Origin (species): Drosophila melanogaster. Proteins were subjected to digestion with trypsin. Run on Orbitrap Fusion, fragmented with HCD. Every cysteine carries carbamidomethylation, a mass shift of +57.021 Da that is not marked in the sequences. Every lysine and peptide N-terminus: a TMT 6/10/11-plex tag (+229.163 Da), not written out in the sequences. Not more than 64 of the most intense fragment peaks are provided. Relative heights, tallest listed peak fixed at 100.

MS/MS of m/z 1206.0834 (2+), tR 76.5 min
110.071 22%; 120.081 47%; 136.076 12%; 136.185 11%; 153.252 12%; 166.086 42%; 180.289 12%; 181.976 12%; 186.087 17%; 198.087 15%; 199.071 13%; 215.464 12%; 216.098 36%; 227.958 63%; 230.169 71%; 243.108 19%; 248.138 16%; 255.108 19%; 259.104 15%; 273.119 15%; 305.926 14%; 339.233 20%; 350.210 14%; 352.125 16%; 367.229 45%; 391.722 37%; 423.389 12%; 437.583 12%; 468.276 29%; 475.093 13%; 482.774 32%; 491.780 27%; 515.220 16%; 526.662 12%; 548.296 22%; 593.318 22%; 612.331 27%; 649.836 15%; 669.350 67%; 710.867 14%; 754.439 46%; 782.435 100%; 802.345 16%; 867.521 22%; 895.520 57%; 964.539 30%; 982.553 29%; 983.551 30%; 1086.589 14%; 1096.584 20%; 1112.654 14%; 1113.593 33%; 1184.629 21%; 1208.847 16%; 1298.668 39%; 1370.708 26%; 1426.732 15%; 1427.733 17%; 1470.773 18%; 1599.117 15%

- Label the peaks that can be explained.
  Imm-H: 110.07
Imm-F: 120.08
y1: 166.09
AN internal: 186.09
NT-H2O internal: 198.09
NT internal: 216.10
tag ion: 230.17
NAG internal: 243.11
TNG-H2O internal: 255.11
NGS internal: 259.10
TNG internal: 273.12
a1: 339.23
b1: 367.23
b2: 468.28
b4: 612.33
b11++: 649.84
b5: 669.35
a6: 754.44
b6: 782.44
a7: 867.52
b7: 895.52
b8-H2O: 964.54
b8: 982.55
b8 13C: 983.55
b9: 1113.59
b10: 1184.63
b11: 1298.67
b13: 1426.73
b13 13C: 1427.73

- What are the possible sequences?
  HTGSGILSMANAGANTNGSQFF
Est. probability: 0.99

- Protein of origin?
  Peptidyl-prolyl cis-trans isomerase (Cyp1, P25007), residues 155 to 176 (shared; other genes: 1).